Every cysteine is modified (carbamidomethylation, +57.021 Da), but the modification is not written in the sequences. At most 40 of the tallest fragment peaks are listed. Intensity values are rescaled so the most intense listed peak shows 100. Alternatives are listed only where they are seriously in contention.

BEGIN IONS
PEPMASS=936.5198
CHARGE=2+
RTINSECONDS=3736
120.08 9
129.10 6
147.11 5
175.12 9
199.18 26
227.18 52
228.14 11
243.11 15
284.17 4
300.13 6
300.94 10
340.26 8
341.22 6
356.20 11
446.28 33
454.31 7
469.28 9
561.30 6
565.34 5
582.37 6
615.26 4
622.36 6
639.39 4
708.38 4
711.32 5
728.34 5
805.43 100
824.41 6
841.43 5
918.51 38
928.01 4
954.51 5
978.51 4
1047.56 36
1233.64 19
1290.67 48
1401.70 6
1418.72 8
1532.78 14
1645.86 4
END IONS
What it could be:
#1 ILINQGWELPFDGTIR (confidence 99%)
Mods: none
Formula: C87H134N22O24
Monoisotopic mass: 1870.9941 Da
Mass error: +16.5 ppm
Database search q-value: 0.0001
Protein: Glycine--tRNA ligase beta subunit (glyS, A0A1D2LCX4)
Taxon: Brochothrix thermosphacta
Measured neutral mass: 1871.025 Da
Marked peaks:
* 805.43 = y7
* 227.18 = b2
* 1290.67 = y11
* 918.51 = y8
* 1047.56 = y9
* 446.28 = y4
* 199.18 = a2
* 1233.64 = y10
* 243.11 = internal-NQ
* 1532.78 = y13
* 228.14 = internal-IN
* 356.20 = internal-INQ
* 469.28 = internal-LINQ
* 120.08 = imm(F)
* 175.12 = y1
* 340.26 = b3
* 1418.72 = y12
* 454.31 = b4
* 341.22 = internal-LIN
* 561.30 = y5
* 582.37 = b5
* 300.13 = internal-NQG
* 622.36 = b6-NH3
* 1401.70 = y12-NH3
* 954.51 = b8
* 565.34 = b5-NH3
* 639.39 = b6
* 928.01 = parent-NH3^2
* 1645.86 = y14
* 708.38 = y6

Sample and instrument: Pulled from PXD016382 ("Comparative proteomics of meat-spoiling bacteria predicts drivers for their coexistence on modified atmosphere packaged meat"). Experimental condition: material: bacterial cells; medium: meat simulation medium; time: exponential growth phase. The peptides result from digestion with trypsin. The measurements used Q Exactive HF-X as the mass spectrometer and HCD for fragmentation.